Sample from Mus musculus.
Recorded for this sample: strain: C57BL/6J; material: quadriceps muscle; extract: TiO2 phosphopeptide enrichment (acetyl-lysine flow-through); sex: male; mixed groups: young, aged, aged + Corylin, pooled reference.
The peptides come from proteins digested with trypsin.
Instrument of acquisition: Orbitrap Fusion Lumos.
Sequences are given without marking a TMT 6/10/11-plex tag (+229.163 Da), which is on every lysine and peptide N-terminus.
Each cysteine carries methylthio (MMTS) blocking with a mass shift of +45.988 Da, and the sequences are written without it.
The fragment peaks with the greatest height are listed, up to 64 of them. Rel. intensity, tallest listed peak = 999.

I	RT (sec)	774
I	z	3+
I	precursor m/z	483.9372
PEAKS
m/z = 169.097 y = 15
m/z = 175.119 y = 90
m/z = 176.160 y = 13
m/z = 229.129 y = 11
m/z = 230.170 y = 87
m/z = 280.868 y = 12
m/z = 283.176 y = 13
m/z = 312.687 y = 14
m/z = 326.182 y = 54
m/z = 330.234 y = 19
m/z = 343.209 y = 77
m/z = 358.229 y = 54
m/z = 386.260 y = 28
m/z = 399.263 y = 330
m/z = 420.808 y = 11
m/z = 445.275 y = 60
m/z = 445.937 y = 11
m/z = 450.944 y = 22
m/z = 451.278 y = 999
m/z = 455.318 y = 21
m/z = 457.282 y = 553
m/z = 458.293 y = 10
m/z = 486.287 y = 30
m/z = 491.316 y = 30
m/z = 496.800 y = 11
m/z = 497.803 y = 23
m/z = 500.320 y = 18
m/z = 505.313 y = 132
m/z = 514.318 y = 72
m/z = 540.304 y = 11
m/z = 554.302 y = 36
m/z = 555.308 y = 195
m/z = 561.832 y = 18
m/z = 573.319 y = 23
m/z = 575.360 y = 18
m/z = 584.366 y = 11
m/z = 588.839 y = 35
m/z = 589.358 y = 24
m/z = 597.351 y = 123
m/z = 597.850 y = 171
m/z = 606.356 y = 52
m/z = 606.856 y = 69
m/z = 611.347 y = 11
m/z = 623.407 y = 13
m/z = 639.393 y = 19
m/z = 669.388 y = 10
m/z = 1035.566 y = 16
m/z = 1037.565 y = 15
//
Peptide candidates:
#1 QQS(+79.97)PKPAR | 0.99
Monoisotopic mass: 1448.7907 Da
Precursor error: -0.6 ppm
Share of listed intensity explained: 60%
Bond coverage: 5 of 7
Protein match: Cysteine and glycine-rich protein 3 (Csrp3, P50462)
Position in protein: 93-100
Protein's organism: Mus musculus
Observed mass: 1448.790 Da
Termini: one end was not made by the enzyme
Residues the ladder does not order: P4-K5, P6-A7
Fragment annotation: 451.278 [p-H3PO4(3+)], 399.263 [y_5(2+)], 555.308 [b_3-H3PO4], 505.313 [b_5-H3PO4(2+)], 175.119 [y_1], 230.170 [tag ion], 343.209 [y_3], 326.182 [y_3-NH3], 358.229 [b_1], 554.302 [b_5(2+)], 486.287 [b_2], 589.358 [b_7-H3PO4(2+)], 497.803 [y_7-H3PO4(2+)], 455.318 [internal PK], 330.234 [a_1], 169.097 [internal PA], 623.407 [internal PKPA], 229.129 [y_2-NH3], 458.293 [a_2]